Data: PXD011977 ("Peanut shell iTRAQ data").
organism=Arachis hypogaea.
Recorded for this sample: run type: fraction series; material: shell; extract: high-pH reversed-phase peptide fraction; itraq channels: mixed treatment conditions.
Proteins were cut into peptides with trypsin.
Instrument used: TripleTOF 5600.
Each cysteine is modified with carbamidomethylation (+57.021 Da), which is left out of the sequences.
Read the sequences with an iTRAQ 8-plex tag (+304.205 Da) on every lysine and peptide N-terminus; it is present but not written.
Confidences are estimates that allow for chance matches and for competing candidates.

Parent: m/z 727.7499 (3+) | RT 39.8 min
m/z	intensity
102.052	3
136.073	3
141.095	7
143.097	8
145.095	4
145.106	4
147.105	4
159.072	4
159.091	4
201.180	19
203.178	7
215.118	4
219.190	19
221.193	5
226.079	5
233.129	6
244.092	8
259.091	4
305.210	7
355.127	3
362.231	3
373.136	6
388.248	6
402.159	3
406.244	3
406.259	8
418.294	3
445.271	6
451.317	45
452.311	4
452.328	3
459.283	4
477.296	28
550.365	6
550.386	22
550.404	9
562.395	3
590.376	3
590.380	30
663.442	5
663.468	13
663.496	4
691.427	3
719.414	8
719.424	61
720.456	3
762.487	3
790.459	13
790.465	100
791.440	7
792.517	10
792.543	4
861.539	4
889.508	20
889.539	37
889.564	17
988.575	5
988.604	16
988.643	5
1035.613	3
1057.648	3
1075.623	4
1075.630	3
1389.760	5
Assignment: TALEAVVSANEELVK - firm, 99%
Modified residues: only the fixed ones
Theoretical neutral mass: 2180.2514 Da
Precursor mass error: -10.8 ppm
Share of listed intensity explained: 50%
Bond coverage: 13 of 14
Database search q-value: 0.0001
Fragment annotation: 451.317 y1; 550.386 y2; 663.468 y3; 792.517 y4; 1035.613 y6; 406.259 b1; 477.296 b2; 590.380 b3; 719.424 b4; 790.459 b5; 889.539 b6; 988.604 b7; 1075.630 b8; 1389.760 b11; 388.248 y4-NH3^2; 459.283 b2-H2O; 562.395 a3; 691.427 a4; 861.539 a6; 244.092 internal NE; 259.091 internal EE; 355.127 internal NEE-H2O; 373.136 internal NEE; 402.159 internal SANE